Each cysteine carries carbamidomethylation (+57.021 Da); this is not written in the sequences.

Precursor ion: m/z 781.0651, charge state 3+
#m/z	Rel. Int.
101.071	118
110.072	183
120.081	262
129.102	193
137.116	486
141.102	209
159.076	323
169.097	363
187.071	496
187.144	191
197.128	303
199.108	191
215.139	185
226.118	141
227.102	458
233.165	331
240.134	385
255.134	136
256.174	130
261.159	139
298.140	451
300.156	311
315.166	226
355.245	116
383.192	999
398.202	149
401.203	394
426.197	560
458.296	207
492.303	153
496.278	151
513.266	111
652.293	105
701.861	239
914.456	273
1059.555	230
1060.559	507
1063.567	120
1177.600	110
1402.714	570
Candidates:
1) DALTLPEAQPQNSENGALHVTK[+8.0142], probability 0.90
Calculated monoisotopic mass: 2340.1801 Da
Precursor mass error: -2.8 ppm
Intensity explained: 68%
From protein: TATA box-binding protein-associated factor RNA polymerase I subunit C (TAF1C, Q15572)
Neutral mass: 2340.173 Da
Order not fixed by the main ion series: D1-A2, P6-Q9, P10-Q11, S13-L18, T21-K22
Fragment ions: 256.174 (y2), 355.245 (y3), 492.303 (y4), 1063.567 (y10), 1177.600 (y11), 1402.714 (y13), 701.861 (y13++), 914.456 (y17++), 187.071 (b2), 300.156 (b3), 401.203 (b4), 137.116 (y1-H2O), 383.192 (b4-H2O), 496.278 (b5-H2O), 159.076 (a2), 187.144 (internal LT-CO), 197.128 (internal LT-H2O), 199.108 (internal PE-CO), 215.139 (internal LT), 226.118 (internal QP), 227.102 (internal PE), 298.140 (internal PEA), 426.197 (internal PEAQ), 101.071 (Q immonium), 110.072 (H immonium)

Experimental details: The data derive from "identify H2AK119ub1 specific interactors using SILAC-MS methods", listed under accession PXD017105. The sample was obtained from Homo sapiens. Sample conditions: strain: HEK293T; material: nuclear extract pull-down; extract: mononucleosome pull-down, in-gel digest; bait: H2AK119ub1 mononucleosome and unmodified H2A mononucleosome mixed. Cleavage enzyme: trypsin. These are HCD spectra acquired on Q Exactive.